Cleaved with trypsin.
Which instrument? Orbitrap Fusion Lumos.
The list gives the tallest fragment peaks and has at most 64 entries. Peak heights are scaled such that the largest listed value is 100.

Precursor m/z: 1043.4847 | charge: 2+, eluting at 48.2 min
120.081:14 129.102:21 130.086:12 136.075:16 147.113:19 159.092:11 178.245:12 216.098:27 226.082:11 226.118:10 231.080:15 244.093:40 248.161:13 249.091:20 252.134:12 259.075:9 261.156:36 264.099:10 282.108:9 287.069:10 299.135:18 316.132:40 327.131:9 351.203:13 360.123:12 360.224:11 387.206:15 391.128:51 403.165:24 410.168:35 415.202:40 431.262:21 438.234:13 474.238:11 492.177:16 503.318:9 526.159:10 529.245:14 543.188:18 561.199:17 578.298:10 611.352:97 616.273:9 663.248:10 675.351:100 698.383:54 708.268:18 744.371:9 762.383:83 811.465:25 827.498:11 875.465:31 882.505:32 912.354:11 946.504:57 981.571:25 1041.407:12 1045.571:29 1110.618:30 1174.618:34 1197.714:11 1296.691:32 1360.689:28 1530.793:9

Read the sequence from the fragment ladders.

The precursor sits at m/z 1043.4847 with charge 2+, so the neutral mass is 2084.955 Da.

y ions: C-terminus first, starting mass water plus a proton (19.018):
y1 147.113: +128.095 = K
y2 261.156: +114.043 = N
y3 360.224: +99.068 = V
y4 431.262: +71.038 = A
y5 578.298: +147.036 = M(+15.99)
y6 675.351: +97.053 = P
y7 762.383: +87.032 = S
y8 875.465: +113.082 = L/I
y9 946.504: +71.039 = A
y10 1045.571: +99.067 = V
y11 1174.618: +129.047 = E
y12 1360.689: +186.071 = W
End of the y ladder to MH+: 725.27 = residues left unassigned

Start at 1.007 (a proton) and follow the b series from the N-terminus:
b2 244.093: +243.086 = a mass that would fit D + Q, or E + N, or G + W
b3 391.128: +147.035 = M(+15.99)
b4 492.177: +101.049 = T
b 912.354: +420.177 = residues left unassigned
b 1041.407: +129.053 = E

The complement of y 1360.689 lies 234.10 from b 492.177: a mass that would fit A + Y, or F + S, or H + P

What the steps support is [243.086 Da]M(ox)T[234.10 Da]WEVALSPM(ox)AVNK; they leave the rest open. Leu and Ile weigh the same, so both are written L.

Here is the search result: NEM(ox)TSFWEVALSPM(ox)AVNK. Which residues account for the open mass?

243.086 Da is NE, whose residues add up to 243.086.
234.10 Da is SF, whose residues add up to 234.100.
Whole peptide: calculated 2084.955 Da, measured 2084.955.

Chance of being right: 99%
Fragment ions: 120.08: F immonium, 129.10: y1-H2O, 130.09: y1-NH3, 147.11: y1, 159.09: W immonium, 216.10: a2, 226.08: b2-H2O, 231.08: internal-M(ox)T-H2O, 244.09: b2, 249.09: internal-M(ox)T, 261.16: y2, 316.13: internal-WE, 327.13: b3-CH4SO, 360.22: y3, 391.13: b3, 403.17: internal-SPM(ox)A, 415.20: internal-PM(ox)AV, 431.26: y4, 492.18: b4, 529.25: internal-PM(ox)AVN, 561.20: b5-H2O, 578.30: y5, 611.35: y6-CH4SO, 675.35: y6, 698.38: y7-CH4SO, 708.27: b6-H2O, 744.37: y7-H2O, 762.38: y7, 811.47: y8-CH4SO, 875.47: y8, 882.51: y9-CH4SO, 912.35: b7, 946.50: y9, 981.57: y10-CH4SO, 1041.41: b8, 1045.57: y10, 1110.62: y11-CH4SO, 1174.62: y11, 1296.69: y12-CH4SO, 1360.69: y12, 1530.79: y14-CH4SO